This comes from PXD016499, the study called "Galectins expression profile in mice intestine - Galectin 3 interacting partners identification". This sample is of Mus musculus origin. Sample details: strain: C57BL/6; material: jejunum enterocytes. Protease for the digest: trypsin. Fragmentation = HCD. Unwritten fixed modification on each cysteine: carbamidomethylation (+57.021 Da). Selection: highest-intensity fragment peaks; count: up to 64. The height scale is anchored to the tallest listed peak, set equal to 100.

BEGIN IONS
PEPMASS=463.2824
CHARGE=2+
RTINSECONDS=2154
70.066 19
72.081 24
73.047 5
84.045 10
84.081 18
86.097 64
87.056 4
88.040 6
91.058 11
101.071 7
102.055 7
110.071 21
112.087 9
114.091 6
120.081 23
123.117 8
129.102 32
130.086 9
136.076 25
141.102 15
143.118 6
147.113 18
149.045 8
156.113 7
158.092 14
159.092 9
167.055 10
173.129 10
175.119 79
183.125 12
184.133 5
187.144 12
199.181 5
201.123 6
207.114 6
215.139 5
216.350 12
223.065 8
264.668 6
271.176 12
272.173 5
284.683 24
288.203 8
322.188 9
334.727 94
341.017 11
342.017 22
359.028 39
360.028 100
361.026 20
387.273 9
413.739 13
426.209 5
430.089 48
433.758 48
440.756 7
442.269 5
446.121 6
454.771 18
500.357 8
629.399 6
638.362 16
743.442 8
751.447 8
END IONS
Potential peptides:
#1 [+26.0157]-RNELVIR (confidence 80%)
#2 anything else (confidence 20%)
Ion assignments: 175.119 is y1; 288.203 is y2; 387.273 is y3; 500.357 is y4; 629.399 is y5; 743.442 is y6; 183.125 is b1; 426.209 is b3; 638.362 is b5; 751.447 is b6; 158.092 is y1-17; 271.176 is y2-17; 454.771 is prec-17^2; 72.081 is immonium V; 84.045 is immonium E-18; 86.097 is immonium L/I; 87.056 is immonium N; 102.055 is immonium E; 112.087 is immonium R-17